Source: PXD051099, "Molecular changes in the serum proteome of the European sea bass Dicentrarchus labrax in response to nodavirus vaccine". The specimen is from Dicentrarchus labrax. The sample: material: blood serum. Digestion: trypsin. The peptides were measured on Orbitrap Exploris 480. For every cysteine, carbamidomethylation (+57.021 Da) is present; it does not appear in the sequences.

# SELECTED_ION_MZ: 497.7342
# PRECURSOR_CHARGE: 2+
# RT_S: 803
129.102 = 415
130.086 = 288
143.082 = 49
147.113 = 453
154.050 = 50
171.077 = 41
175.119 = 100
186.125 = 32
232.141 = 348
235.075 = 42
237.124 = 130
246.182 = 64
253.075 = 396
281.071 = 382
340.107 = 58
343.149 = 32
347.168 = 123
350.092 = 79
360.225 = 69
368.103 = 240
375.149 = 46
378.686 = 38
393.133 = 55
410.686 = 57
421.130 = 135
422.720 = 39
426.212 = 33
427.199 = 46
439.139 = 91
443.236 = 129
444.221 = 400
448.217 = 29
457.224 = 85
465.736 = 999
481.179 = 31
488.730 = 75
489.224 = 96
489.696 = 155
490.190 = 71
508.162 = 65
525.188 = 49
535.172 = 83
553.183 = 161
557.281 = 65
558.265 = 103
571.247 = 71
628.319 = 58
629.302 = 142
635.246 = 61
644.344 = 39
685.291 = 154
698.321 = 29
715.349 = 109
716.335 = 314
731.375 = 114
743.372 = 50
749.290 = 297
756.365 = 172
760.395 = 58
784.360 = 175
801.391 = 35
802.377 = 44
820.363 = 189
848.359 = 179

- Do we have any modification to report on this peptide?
  Yes, it has oxidation on M2.

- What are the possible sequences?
  SM(ox)ERDNVK
Confidence in the match: 98%

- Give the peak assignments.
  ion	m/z
y1-H2O	129.102
y1-NH3	130.086
y1	147.113
b2-CH4SO	171.077
b2	235.075
y2	246.182
y3	360.225
b6^2	375.149
precursor-CH4SO^2	465.736
precursor-H2O^2	488.730
precursor-NH3^2	489.224
b5-CH4SO	571.247
b5	635.246
b6-CH4SO	685.291
y6-NH3	743.372
b6	749.290
y6	760.395
b7-CH4SO	784.360
a7	820.363
b7	848.359

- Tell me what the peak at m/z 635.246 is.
  m/z 635.246 is assigned as b5, that is, the first 5 residues (SMERD), charge 1+.

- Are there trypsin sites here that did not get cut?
  1 (after R4).

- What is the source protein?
  Vitellogenin domain-containing protein (apobb.1, A0A8C4GX89), residues 888 to 895.

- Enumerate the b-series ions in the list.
  b2, b5, b6 and b7.